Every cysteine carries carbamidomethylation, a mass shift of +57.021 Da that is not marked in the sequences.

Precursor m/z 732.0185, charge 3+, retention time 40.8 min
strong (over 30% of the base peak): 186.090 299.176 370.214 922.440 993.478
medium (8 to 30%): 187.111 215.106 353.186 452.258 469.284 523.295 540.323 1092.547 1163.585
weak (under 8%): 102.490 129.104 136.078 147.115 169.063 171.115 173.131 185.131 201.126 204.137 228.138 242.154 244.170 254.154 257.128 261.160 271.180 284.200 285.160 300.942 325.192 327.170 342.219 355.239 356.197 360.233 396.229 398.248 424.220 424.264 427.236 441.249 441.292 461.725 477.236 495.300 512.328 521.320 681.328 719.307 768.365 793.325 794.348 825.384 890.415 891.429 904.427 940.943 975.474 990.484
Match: DVVTSSQATVHYLN(deam)EQGCGK
How sure: 55%
Alternatives: DVVTSSQATVHYLNEQ(deam)GCGK (confidence 5%)
Positional isomers that this scan does not fully resolve.
Fragment ions under the best match: a2 187.111, b2 215.106, y17^2 940.943, y1-H2O 129.104, y18^2 990.484, y16^2 890.415, y1 147.115, y7 793.325, immonium Y 136.078, y2 204.137

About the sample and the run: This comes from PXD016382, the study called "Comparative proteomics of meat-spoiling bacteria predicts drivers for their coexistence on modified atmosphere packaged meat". The enzyme used for digestion was trypsin. For these measurements the instrument was Q Exactive HF-X and fragmentation was done by HCD.